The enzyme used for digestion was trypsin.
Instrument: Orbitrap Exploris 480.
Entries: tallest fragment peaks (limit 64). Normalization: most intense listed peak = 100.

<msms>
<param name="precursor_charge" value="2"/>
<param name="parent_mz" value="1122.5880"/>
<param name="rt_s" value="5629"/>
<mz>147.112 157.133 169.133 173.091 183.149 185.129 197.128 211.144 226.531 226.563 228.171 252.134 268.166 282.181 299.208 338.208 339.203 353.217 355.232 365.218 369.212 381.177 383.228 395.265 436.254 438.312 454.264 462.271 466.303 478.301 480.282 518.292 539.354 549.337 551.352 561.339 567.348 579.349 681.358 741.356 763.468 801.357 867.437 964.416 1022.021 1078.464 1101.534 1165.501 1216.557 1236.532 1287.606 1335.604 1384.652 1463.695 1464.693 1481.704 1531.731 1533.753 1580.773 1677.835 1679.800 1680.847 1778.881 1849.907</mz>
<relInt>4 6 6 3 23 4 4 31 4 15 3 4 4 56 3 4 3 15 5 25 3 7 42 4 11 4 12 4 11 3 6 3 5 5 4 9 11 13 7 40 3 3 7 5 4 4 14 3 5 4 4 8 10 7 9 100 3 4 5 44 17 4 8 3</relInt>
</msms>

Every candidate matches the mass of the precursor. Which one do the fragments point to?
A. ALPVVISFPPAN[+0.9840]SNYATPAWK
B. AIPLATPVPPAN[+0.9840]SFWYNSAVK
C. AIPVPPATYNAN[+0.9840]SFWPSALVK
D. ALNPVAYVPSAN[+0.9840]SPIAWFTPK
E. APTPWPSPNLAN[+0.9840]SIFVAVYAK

It is B, AIPLATPVPPAN[+0.9840]SFWYNSAVK.

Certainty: 99%
Fragment matches:
| m/z | ion |
|---|---|
| 147.11 | y1 |
| 157.13 | a2 |
| 169.13 | internal PV-CO |
| 173.09 | internal AT |
| 183.15 | internal IP-CO |
| 185.13 | b2 |
| 197.13 | internal PV |
| 211.14 | internal IP |
| 228.17 | y2-H2O |
| 282.18 | b3 |
| 299.21 | y3-H2O |
| 365.22 | internal VPPA |
| 369.21 | internal ATPV |
| 381.18 | internal PPAN[+0.9840] |
| 383.23 | internal PLAT |
| 395.27 | b4 |
| 462.27 | internal PVPPA |
| 466.30 | b5 |
| 480.28 | internal PLATP |
| 518.29 | y5 |
| 539.35 | a6 |
| 549.34 | b6-H2O |
| 567.35 | b6 |
| 579.35 | internal PLATPV |
| 681.36 | y6 |
| 741.36 | y13++ |
| 763.47 | b8 |
| 867.44 | y7 |
| 1022.02 | y19-NH3++ |
| 1101.53 | y9 |
| 1216.56 | y10 |
| 1287.61 | y11 |
| 1384.65 | y12 |
| 1463.70 | y13-H2O |
| 1464.69 | y13-NH3 |
| 1481.70 | y13 |
| 1580.77 | y14 |
| 1677.84 | y15 |
| 1778.88 | y16 |
| 1849.91 | y17 |